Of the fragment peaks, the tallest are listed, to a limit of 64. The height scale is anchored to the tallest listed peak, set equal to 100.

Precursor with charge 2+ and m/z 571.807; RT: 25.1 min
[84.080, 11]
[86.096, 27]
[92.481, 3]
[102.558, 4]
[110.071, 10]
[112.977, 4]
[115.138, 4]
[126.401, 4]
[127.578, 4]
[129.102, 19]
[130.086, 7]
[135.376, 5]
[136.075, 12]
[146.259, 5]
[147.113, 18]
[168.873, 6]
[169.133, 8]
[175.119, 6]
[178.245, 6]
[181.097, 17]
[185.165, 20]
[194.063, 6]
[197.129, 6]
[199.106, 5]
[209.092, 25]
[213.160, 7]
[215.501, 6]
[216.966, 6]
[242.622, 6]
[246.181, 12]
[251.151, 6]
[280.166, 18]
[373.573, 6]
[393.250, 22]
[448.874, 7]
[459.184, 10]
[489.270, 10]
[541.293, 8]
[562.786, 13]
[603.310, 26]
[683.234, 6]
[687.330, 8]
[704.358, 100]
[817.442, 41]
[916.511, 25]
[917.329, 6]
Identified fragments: y1 at 147.113, y2 at 246.181, y4 at 489.270, y5 at 603.310, y6 at 704.358, y7 at 817.442, y8 at 916.511, y1-H2O at 129.102, y1-NH3 at 130.086, y6-NH3 at 687.330, b2-H2O at 209.092, a2 at 199.106, internal-PV-CO at 169.133, internal-VI-CO at 185.165, internal-PV at 197.129, internal-VI at 213.160, internal-TNNE at 459.184, K-NH3 immonium at 84.080, L/I immonium at 86.096
Proposed peptides: {"EPVITNNEVK": "firm"}
Formula: C49H83N13O18
Matched intensity: 65%
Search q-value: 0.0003
Observed mass: 1141.599 Da

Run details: The sample derives from Prevotella intermedia ATCC 25611 = DSM 20706. Conditions of this sample: strain: ATCC 25611; medium: brain-heart infusion and tryptic soy broth with hemin, vitamin K and cysteine; time: 24 h growth. Proteolysis: trypsin. Spectra were acquired on Orbitrap Fusion Lumos.